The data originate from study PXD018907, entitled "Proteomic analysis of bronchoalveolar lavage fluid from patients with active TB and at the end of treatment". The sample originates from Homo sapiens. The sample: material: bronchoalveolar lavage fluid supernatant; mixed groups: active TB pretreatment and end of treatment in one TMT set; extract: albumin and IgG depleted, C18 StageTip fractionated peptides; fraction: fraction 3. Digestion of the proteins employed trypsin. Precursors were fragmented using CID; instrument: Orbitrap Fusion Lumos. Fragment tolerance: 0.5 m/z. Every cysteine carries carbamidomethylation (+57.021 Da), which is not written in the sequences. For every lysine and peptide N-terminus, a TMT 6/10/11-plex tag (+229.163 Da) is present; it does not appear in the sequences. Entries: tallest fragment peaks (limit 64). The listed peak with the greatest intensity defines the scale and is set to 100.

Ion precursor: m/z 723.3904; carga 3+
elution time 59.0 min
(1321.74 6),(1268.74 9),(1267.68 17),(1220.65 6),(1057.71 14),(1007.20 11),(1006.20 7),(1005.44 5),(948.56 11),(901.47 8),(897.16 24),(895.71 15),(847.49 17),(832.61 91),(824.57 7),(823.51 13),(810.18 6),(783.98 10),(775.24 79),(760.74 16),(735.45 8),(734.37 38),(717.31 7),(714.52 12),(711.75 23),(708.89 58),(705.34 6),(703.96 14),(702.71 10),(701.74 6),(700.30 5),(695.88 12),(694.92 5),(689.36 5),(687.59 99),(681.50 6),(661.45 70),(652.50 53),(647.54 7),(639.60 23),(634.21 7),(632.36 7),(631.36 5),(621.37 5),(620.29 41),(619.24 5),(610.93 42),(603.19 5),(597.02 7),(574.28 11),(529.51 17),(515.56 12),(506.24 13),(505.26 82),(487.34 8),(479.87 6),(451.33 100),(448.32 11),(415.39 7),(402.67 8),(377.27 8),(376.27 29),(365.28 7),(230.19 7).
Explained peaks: 376.27 = y1 +K | 505.26 = y2 +E | 620.29 = y3 +N(+0.98) | 734.37 = y4 +N | 847.49 = y5 +L | 948.56 = y6 +T | 1267.68 = y9 +GVY | 634.21 = y9++ | 365.28 = b4++ | 901.47 = b6 +GD | 451.33 = b6++ | 479.87 = b7++ +G | 1057.71 = b8 +V | 529.51 = b8++ | 1220.65 = b9 +Y | 610.93 = b9++ | 1321.74 = b10 +T | 661.45 = b10++ | 775.24 = b12++ +LN | 832.61 = b13++ +N(+0.98) | 897.16 = b14++ +E | 487.34 = y2-H2O | 652.50 = b10-H2O++ | 708.89 = b11-H2O++ | 823.51 = b13-H2O++ | 377.27 = y1 M+1 | 506.24 = y2 M+1 | 621.37 = y3 M+1 | 735.45 = y4 M+1 | 1268.74 = y9 M+1
What it could be:
  LRTEGDGVYTLNN(+0.98)EK (probable, 95%)
Formula: C88[13C]8H156N22[15N]2O32; Calculated mass: 2167.1527 Da; Precursor mass error: -1.5 ppm; Explained intensity: 69%; Backbone bonds with an ion: 10 of 14; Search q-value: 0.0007; Protein: Haptoglobin (HP, P00738); Species: Homo sapiens; Residues the ladder does not order: L1-E4, G5-D6